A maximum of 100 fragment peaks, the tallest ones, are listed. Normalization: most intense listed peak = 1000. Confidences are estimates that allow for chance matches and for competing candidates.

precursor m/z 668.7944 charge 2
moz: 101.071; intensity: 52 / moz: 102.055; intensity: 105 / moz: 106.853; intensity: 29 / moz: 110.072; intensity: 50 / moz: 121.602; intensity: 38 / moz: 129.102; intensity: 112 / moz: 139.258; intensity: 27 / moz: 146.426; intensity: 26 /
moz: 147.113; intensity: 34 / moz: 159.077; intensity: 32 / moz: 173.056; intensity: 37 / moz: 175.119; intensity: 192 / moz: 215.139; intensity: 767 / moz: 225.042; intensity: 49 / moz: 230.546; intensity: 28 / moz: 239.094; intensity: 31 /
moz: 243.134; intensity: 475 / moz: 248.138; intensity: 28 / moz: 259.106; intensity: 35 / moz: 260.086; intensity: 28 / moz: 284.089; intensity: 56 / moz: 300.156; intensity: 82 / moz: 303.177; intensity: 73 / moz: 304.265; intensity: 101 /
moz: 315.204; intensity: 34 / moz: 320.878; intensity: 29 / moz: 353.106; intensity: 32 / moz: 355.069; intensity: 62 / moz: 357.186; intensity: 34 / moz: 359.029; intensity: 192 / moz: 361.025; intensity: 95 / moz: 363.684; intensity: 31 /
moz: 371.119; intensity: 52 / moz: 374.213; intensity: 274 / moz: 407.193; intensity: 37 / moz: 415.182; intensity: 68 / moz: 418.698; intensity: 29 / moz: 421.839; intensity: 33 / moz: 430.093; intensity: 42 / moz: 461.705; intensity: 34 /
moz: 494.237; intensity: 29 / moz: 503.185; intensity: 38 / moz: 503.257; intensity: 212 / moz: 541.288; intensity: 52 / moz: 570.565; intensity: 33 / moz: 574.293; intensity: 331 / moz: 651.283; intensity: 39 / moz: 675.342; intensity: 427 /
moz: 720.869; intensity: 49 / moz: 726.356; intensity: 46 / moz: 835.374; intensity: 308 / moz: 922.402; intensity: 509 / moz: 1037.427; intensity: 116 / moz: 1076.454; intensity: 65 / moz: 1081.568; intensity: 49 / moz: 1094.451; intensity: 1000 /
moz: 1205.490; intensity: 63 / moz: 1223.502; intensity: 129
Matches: {"LEGDSC(cam)TAEAQR": 0.99}
PTMs: carbamidomethylation on C6; Chemical formula: C51H85N17O23S; Mass error: +1.3 ppm; Matched intensity: 75%; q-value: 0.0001; Organism: Toxoplasma gondii; Precursor neutral mass: 1335.574 Da
Peak identities: 101.071 = imm. Q | 102.055 = imm. E | 173.056 = int GD | 175.119 = y(1) | 215.139 = a(2) | 243.134 = b(2) | 260.086 = int GDS | 300.156 = b(3) | 303.177 = y(2) | 357.186 = y(3)-17 | 374.213 = y(3) | 415.182 = b(4) | 461.705 = y(8)(2+) | 503.257 = y(4) | 574.293 = y(5) | 675.342 = y(6) | 835.374 = y(7) | 922.402 = y(8) | 1037.427 = y(9) | 1094.451 = y(10) | 1205.490 = y(11)-18 | 1223.502 = y(11)

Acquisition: The biological material was derived from Toxoplasma gondii GT1. Experimental condition: material: tachyzoites. Proteins were digested with trypsin. MS/MS acquired on Q Exactive.